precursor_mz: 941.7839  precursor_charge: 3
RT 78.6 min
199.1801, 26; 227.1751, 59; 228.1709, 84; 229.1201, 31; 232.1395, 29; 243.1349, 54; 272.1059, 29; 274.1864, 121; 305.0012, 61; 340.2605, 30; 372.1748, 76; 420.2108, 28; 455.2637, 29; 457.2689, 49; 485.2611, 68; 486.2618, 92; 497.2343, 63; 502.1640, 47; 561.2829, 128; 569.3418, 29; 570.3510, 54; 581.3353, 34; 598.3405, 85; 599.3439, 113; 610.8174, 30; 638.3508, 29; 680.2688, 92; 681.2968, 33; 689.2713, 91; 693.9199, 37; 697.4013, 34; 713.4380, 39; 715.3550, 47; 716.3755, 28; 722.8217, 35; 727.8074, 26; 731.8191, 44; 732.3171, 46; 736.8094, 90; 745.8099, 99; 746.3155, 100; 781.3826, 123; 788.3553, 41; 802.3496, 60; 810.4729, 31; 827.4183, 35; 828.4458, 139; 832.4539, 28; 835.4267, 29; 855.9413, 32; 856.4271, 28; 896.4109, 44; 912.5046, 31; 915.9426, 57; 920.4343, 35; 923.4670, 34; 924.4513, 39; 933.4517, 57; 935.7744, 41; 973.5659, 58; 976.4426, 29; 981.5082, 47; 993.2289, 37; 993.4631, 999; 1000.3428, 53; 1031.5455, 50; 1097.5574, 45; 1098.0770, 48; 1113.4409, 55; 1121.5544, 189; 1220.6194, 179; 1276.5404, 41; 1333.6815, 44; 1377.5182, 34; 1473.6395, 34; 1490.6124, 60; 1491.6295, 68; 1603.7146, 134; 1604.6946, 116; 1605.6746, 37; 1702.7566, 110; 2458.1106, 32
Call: C(pyrocam)KDDEMTHLYTLIVKPDNTYEVR, probability 75%
What each peak is: 199.1801 = int LI-CO | 227.1751 = int LI | 228.1709 = int VK | 272.1059 = b2 | 274.1864 = y2 | 497.2343 = y8^2+ | 502.1640 = b4 | 561.2829 = y9^2+ | 610.8174 = y10^2+ | 680.2688 = b11-H2O^2+ | 689.2713 = b11^2+ | 736.8094 = b12-H2O^2+ | 745.8099 = b12^2+ | 746.3155 = b12^2+ isotope | 781.3826 = y6 | 802.3496 = b13^2+ | 855.9413 = y14^2+ | 896.4109 = y7 | 912.5046 = y15^2+ | 915.9426 = b15^2+ | 935.7744 = parent-H2O^3+ | 976.4426 = y8-NH3 | 993.4631 = y8 | 1000.3428 = b8 | 1031.5455 = y17^2+ | 1113.4409 = b9 | 1121.5544 = y9 | 1220.6194 = y10 | 1377.5182 = b11 | 1490.6124 = b12 | 1603.7146 = b13 | 1702.7566 = b14

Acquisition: Digestion was done with trypsin. Precursors were fragmented using HCD; instrument: Q Exactive HF-X.